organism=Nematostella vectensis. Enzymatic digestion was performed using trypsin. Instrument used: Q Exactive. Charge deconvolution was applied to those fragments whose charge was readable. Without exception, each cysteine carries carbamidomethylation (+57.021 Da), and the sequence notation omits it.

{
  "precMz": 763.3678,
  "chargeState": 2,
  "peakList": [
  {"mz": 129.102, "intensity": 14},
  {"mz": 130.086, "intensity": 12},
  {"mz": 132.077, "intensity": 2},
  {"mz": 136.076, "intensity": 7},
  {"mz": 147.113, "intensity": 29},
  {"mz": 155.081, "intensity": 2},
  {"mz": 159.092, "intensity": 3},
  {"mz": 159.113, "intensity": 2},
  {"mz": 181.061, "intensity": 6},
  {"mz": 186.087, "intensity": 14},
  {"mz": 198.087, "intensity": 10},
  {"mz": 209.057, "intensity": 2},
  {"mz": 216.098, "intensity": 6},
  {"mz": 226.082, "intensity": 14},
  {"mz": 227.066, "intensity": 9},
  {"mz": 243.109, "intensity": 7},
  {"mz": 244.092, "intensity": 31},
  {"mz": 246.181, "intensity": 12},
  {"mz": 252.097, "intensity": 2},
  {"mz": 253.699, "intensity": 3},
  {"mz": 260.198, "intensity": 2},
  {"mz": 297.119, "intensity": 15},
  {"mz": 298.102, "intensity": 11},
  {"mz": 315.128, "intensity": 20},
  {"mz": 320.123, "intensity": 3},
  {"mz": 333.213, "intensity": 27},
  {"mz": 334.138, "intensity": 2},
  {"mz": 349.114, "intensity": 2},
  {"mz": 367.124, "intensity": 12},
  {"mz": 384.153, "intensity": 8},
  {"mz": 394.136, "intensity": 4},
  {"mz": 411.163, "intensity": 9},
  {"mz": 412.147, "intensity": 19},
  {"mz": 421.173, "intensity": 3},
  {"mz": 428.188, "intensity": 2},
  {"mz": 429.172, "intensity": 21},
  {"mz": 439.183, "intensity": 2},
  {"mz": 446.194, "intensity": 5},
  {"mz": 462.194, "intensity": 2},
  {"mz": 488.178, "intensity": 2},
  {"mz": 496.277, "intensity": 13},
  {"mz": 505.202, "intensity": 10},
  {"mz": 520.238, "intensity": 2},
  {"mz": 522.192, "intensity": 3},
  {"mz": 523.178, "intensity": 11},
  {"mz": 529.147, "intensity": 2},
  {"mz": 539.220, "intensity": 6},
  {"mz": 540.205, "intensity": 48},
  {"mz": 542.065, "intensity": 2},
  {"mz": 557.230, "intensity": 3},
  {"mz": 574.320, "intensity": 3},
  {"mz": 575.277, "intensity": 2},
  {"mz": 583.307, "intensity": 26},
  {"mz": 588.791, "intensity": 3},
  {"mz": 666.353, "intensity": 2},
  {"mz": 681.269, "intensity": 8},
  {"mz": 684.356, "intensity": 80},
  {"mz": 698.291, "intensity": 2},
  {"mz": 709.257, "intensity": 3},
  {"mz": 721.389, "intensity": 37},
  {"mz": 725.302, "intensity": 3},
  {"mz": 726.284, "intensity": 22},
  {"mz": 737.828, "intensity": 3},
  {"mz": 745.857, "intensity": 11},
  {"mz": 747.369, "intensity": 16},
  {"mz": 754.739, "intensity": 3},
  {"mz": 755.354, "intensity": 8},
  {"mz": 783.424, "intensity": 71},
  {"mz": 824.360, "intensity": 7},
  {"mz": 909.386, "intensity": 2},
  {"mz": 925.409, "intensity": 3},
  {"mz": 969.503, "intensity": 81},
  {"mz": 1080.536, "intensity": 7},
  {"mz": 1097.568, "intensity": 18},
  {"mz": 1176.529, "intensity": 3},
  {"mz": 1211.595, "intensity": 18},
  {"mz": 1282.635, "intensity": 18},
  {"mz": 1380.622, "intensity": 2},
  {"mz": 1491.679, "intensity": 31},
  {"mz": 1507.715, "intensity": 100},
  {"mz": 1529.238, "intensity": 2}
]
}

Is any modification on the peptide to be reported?
None to report.

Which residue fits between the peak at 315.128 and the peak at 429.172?
Gap of 114.044 observed, consistent with residue mass 114.043 for asparagine (N).

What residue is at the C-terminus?
Lysine, K.

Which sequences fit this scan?
* QDANQWVTSYSVK, 0.99

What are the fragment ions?
y(1) = 147.113 | y(2) = 246.181 | y(3) = 333.213 | y(4) = 496.277 | y(5) = 583.307 | y(6) = 684.356 | y(7) = 783.424 | y(8) = 969.503 | y(9) = 1097.568 | y(10) = 1211.595 | y(11) = 1282.635 | b(2) = 244.092 | b(3) = 315.128 | b(4) = 429.172 | b(5) = 557.230 | y(1)-18 = 129.102 | y(1)-17 = 130.086 | y(9)-17 = 1080.536 | b(2)-18 = 226.082 | b(2)-17 = 227.066 | b(3)-18 = 297.119 | b(3)-17 = 298.102 | b(4)-18 = 411.163 | b(4)-17 = 412.147 | b(5)-18 = 539.220 | b(5)-17 = 540.205 | b(6)-18 = 725.302 | b(6)-17 = 726.284 | b(7)-18 = 824.360 | b(8)-18 = 925.409 | a(2) = 216.098 | internal-AN = 186.087 | internal-NQ = 243.109 | internal-TSYS = 439.183 | Y immonium = 136.076 | W immonium = 159.092

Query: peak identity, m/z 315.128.
mz=315.128; ion=b(3); description=the first 3 residues (QDA), charge 1+

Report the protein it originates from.
Uncharacterized protein (NEMVEDRAFT_v1g247592, A7SV43), residues 1044 to 1056.

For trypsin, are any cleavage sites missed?
The peptide contains none.